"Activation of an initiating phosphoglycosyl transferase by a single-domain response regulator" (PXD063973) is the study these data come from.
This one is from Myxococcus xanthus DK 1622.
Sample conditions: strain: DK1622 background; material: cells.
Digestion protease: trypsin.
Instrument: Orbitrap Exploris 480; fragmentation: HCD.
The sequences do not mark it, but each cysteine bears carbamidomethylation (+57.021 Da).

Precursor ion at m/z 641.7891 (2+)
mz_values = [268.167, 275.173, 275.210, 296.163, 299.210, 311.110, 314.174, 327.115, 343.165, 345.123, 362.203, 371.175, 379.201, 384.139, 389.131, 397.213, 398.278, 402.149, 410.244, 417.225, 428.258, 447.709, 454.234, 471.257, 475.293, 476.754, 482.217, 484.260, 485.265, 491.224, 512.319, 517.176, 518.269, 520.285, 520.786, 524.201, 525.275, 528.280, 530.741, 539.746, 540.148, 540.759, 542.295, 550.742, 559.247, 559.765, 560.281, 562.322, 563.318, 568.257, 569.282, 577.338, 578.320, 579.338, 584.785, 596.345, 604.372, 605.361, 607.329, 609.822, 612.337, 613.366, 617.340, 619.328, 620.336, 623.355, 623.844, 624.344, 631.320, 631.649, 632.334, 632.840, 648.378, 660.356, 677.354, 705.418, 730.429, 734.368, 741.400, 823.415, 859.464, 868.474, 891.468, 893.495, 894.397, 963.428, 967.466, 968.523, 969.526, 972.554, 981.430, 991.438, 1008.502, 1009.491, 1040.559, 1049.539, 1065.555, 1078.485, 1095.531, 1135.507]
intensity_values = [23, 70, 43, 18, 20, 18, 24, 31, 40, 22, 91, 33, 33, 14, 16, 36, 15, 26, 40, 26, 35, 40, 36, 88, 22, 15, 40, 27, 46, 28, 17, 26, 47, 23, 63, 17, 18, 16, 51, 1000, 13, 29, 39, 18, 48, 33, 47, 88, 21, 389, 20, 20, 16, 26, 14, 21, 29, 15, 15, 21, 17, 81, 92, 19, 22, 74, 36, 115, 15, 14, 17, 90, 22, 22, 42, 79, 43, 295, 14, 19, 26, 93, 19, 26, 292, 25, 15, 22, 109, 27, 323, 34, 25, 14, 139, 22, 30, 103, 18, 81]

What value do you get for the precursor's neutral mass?
1281.564 Da [(m/z − 1.00728) × 2].

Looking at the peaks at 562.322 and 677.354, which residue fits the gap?
The gap equals 115.032 and corresponds to aspartate (D), which has a residue mass of 115.027.

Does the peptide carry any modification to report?
No, nothing to report.

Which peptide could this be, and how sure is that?
FGPSCGDSLSGAK
Estimated probability: 99%

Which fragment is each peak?
275.17: y3
327.12: internal PSC-H2O
345.12: internal PSC
362.20: y4
371.18: b4-H2O
447.71: y9^2
475.29: y5
482.22: y10-H2O^2
491.22: y10^2
517.18: internal PSCGD
530.74: y11-H2O^2
539.75: y11^2
559.25: y12-H2O^2
562.32: y6
568.26: y12^2
677.35: y7
734.37: y8
894.40: y9
963.43: y10-H2O
981.43: y10
1078.49: y11
1135.51: y12

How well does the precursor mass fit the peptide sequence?
The calculated m/z is 641.7903, so the error is -1.8 ppm.

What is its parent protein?
Uncharacterized protein (MXAN_1365, Q1DCK1), residues 269 to 281.

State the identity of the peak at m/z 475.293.
The identity of the m/z 475.293 peak is y5: the last 5 residues (LSGAK), charge 1+.

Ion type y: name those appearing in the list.
y3, y4, y5, y6, y7, y8, y9, y10, y11 and y12.